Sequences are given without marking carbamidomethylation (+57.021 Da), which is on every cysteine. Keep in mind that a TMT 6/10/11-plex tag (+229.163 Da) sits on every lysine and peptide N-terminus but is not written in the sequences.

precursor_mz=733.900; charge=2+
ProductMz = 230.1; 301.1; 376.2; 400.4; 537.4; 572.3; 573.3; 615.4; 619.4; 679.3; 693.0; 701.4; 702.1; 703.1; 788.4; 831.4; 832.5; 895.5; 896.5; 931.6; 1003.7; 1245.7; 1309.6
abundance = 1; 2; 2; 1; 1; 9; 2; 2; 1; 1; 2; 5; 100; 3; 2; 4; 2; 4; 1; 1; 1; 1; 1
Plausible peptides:
  AVGDSEGM(+15.99)VK (90%)
PTMs: oxidation on M8
Elemental formula: C56[13C]8H109N13[15N]2O21S
Matched intensity: 14%
Bonds covered: 4 of 9
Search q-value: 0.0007
Precursor neutral mass: 1465.785 Da
Fragment assignments: 572.3: b(4) | 895.5: y(6) | 573.3: b(4) isotope | 788.4: b(6) | 301.1: b(1) | 376.2: y(1) | 896.5: y(6) isotope | 679.3: y(4)

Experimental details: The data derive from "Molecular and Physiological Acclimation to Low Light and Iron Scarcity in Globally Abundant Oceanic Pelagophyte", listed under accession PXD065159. organism=Pelagomonas calceolata. Sample details: strain: CCMP1756; material: cells; medium: Aquil synthetic seawater; mixed conditions: iron replete, deplete and resupply at high and low light, day and night, plus pooled reference; fraction: 3. enzyme=trypsin. Spectra were acquired by CID fragmentation; the instrument was LTQ Orbitrap Velos. Low-resolution MS/MS; allow 0.5 m/z on fragment masses.